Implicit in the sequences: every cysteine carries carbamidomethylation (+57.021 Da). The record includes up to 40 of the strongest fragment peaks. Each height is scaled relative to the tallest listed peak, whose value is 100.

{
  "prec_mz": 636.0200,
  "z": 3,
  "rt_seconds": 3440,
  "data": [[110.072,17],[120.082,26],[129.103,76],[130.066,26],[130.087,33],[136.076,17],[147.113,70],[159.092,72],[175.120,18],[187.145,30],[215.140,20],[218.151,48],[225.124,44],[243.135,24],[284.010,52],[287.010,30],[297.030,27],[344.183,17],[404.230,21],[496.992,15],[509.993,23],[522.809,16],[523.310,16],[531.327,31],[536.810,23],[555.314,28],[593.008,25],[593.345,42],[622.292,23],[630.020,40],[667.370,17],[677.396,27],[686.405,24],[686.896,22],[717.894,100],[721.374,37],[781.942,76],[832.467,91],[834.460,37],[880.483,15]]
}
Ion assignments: 129.103 [y1-H2O] | 130.087 [y1-NH3] | 147.113 [y1] | 159.092 [imm W] | 215.140 [a2] | 218.151 [y2] | 225.124 [b2-H2O] | 243.135 [b2] | 344.183 [b3] | 404.230 [y3] | 536.810 [b9 2+] | 555.314 [b5-H2O] | 593.008 [y15 3+] | 593.345 [b10 2+] | 630.020 [p-H2O 3+] | 667.370 [y11 2+] | 677.396 [b12-H2O 2+] | 686.405 [b12 2+] | 717.894 [y12 2+] | 721.374 [y6] | 781.942 [y13 2+] | 832.467 [y14 2+] | 834.460 [y7] | 880.483 [b15 2+]
Peptide matches:
1. [+42.0106]-SLTKTERTIIVSMWAK, very strong
Error: -0.6 ppm
Protein's organism: Homo sapiens
Precursor neutral mass: 1905.038 Da
Order not shown by the fragments: E6-I9, V11-S12

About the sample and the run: Material from Homo sapiens was analysed. Proteolysis: trypsin. Precursor fragmentation: HCD.